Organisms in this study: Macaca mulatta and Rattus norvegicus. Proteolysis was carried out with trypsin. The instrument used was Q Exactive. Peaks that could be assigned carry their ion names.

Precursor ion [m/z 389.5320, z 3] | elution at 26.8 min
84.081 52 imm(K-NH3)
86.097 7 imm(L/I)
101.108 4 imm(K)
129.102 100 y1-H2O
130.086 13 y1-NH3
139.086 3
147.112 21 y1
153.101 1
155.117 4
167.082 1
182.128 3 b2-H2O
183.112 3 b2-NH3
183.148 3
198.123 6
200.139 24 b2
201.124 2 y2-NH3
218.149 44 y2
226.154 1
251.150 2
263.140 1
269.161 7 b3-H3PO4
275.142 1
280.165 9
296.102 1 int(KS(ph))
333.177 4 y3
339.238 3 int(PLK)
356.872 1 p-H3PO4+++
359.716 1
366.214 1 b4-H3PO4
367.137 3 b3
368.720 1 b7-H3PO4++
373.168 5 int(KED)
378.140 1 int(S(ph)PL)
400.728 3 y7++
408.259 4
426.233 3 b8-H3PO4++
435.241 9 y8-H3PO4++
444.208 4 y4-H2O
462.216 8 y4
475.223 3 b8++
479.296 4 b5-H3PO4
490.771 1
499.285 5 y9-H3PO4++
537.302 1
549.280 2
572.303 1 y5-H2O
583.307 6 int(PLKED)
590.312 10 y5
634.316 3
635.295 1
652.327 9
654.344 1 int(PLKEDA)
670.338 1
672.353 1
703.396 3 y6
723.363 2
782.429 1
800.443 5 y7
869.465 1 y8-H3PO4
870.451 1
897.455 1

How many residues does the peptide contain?
It contains 10 residues.

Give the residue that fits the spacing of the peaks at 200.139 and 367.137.
The residue matching the gap of 166.998 is serine (S) with phosphorylation, residue mass 166.998.

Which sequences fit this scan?
AKS(ph)PLKEDAK
Posterior probability: 0.99

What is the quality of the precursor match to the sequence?
The calculated value is m/z 389.5321, and the resulting error is -0.2 ppm.

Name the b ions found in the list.
b2, b3 and b8.

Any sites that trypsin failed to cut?
Missed cleavages: 2; C-terminal to K2 and K6.

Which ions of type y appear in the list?
y1, y2, y3, y4, y5, y6 and y7.